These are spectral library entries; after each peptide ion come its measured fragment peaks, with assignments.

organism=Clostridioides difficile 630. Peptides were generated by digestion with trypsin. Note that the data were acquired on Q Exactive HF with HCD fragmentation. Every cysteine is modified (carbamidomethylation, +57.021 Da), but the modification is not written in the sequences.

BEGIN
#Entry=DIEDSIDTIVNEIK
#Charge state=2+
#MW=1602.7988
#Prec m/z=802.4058
102.055[3] E immonium
109.458[2]
110.072[4]
120.081[8]
129.103[15] y(1)-H2O
130.087[4] y(1)-NH3
134.950[2]
136.076[9]
147.113[14] y(1)
153.102[2]
156.102[2]
166.288[2]
172.108[2]
173.128[4]
175.119[2]
183.113[3]
183.148[3]
185.092[2]
185.164[2]
197.129[3] int. TI-H2O
201.124[100] a(2)
215.139[2] int. TI
217.082[2] int. DT
227.067[3] int. ED-H2O
228.136[3]
229.120[26] b(2)
234.145[3]
243.134[3] int. IE
244.093[4] int. NE
245.076[3] int. ED
255.035[2]
259.168[2]
260.197[9] y(2)
286.103[2]
298.141[4]
305.973[3]
312.155[3]
314.097[8] int. EDS-H2O
330.167[2] a(3)
331.236[2]
332.110[7] int. EDS
343.160[8] int. VNE
357.175[2] int. NEI
358.162[10] b(3)
362.172[4]
371.231[3] y(3)-H2O
389.241[3] y(3)
399.188[3]
427.183[4]
473.185[2] b(4)
503.281[17] y(4)
542.209[9] b(5)-H2O
560.219[4] b(5)
602.348[17] y(5)
670.344[2]
672.325[3]
715.438[4] y(6)
768.901[2]
785.395[3]
816.486[15] y(7)
840.427[2]
914.496[2] y(8)-NH3
931.508[33] y(8)
977.489[2]
1044.590[9] y(9)
1131.629[7] y(10)
1246.650[10] y(11)
1340.663[2]
1341.677[2]
1375.702[9] y(12)
1376.687[3]
END
Match confidence: confident